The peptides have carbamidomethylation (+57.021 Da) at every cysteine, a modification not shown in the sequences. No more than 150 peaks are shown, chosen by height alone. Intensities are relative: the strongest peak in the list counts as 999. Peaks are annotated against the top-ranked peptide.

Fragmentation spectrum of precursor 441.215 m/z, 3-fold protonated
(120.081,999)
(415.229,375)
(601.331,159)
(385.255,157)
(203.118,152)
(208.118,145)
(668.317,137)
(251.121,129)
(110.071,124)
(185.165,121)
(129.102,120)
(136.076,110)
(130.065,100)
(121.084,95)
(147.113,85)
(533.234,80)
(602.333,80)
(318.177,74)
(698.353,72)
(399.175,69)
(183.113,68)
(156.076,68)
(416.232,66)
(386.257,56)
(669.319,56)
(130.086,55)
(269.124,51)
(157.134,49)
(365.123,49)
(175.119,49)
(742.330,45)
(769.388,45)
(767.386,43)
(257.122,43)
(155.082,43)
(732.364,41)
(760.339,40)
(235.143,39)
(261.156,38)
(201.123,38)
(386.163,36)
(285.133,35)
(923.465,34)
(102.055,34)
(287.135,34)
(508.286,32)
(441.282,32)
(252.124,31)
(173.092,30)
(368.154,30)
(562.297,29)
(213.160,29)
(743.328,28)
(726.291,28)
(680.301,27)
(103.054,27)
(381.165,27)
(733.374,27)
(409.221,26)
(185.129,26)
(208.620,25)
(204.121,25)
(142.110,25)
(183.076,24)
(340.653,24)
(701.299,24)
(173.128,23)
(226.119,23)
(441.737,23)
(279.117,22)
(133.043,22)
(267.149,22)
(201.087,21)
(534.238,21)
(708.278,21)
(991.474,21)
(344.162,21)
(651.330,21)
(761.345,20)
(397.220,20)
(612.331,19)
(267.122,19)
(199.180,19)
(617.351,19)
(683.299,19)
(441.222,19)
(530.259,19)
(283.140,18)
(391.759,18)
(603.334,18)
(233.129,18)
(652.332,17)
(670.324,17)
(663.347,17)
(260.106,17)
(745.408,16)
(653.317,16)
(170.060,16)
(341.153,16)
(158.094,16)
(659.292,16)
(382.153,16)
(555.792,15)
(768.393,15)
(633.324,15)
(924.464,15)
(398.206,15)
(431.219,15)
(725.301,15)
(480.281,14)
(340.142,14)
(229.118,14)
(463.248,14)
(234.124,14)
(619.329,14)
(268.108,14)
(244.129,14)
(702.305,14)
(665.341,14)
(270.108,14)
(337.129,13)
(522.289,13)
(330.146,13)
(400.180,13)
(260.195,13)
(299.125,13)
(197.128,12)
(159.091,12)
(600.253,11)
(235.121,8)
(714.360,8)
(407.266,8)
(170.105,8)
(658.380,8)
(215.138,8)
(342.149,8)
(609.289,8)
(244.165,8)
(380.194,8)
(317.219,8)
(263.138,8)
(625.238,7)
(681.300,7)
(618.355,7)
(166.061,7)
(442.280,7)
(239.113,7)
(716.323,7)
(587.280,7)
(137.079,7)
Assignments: 147.113 = y1 +K, 261.156 = y2 +N, 318.177 = y3 +G, 415.229 = y4 +P, 208.118 = y4++, 562.297 = y5 +F, 663.347 = y6 +T, 923.465 = y8 +PY, 399.175 = b3 +NFH, 659.292 = b5 +PY, 330.146 = b5++, 760.339 = b6 +T, 129.102 = y1-H2O, 130.086 = y1-NH3, 244.129 = y2-NH3, 397.220 = y4-H2O, 398.206 = y4-NH3, 381.165 = b3-H2O, 382.153 = b3-NH3, 742.330 = b6-H2O, 234.124 = a2, 155.082 = internal PG, 269.124 = internal PGN, 285.133 = internal FH, 110.071 = immonium H, 120.081 = immonium F, 136.076 = immonium Y, 121.084 = immonium F iso1, 137.079 = immonium Y iso1, 208.620 = y4++ iso1, 400.180 = b3 iso1, 416.232 = y4 iso1, 743.328 = b6-H2O iso1, 761.345 = b6 iso1, 924.464 = y8 iso1
Candidate peptides:
#1 NFHPYTFPGNK (99%)
Modifications: none
Theoretical neutral mass: 1320.6251 Da
From protein: Polypeptide N-acetylgalactosaminyltransferase (NEZAVI_LOCUS9235, A0A9P0MP76)
Taxon: Nezara viridula
Precursor neutral mass: 1320.623 Da

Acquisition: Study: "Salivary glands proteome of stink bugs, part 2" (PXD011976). Sample species: Nezara viridula. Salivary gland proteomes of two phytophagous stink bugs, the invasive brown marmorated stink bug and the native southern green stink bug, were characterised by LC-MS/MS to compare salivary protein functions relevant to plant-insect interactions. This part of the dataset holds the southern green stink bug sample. The sample: material: salivary glands; sex and stage: mature female; extract: soluble protein extract, trypsin digest. The protease used was trypsin. MS instrument: Q Exactive Plus.